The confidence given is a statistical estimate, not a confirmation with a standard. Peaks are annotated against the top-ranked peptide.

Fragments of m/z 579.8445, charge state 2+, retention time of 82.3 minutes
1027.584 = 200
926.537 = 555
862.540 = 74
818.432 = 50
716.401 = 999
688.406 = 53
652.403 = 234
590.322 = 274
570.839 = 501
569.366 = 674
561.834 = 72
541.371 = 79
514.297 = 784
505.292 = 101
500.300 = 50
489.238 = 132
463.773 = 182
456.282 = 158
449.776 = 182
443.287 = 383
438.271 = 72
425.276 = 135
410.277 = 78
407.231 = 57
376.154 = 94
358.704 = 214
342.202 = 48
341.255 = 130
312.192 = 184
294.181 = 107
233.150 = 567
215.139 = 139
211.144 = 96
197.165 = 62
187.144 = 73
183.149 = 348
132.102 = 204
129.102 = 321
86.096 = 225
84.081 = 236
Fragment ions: y1 132.102 | y2 233.150 | y4 443.287 | y5 590.322 | y7 818.432 | b3 341.255 | b4 456.282 | b5 569.366 | b6 716.401 | b6++ 358.704 | b7++ 407.231 | b8 926.537 | b8++ 463.773 | b9 1027.584 | b9++ 514.297 | y2-H2O 215.139 | y4-H2O 425.276 | b2-NH3 211.144 | b4-H2O 438.271 | b6-CH4SO 652.403 | b8-CH4SO 862.540 | b9-H2O++ 505.292 | a5 541.371 | a6 688.406 | prec-H2O++ 570.839 | int PLT-H2O 294.181 | int PLT 312.192 | int LDI 342.202 | int DIM[Oxidation] 376.154 | int LDIM[Oxidation] 489.238 | imm K-NH3 84.081 | imm L/I 86.096
First choice: KVLDIM[Oxidation]PLTL
Est. probability: 99%
Modified residues: oxidation on M6; Molecular formula: C53H95N11O15S; Calculated mass: 1157.6730 Da; Explained intensity: 87%; Bonds covered: 7 of 9; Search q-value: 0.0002; Protein's organism: Homo sapiens; Measured neutral mass: 1157.674 Da; Order not shown by the fragments: K1-L3

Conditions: Sampled organism(s): Homo sapiens. The sample: run type: fraction series; strain: SK-N-MC expressing HLA-A*02:01; material: cells; health: Ewing sarcoma; treatment: interferon gamma; dose: 100 IU/mL; time: 24 h; extract: HLA class I peptides (bb7.2 immunoprecipitation); fraction: 9. No protease digestion was performed before the peptides were measured. For these measurements the instrument was Orbitrap Fusion and fragmentation was done by HCD.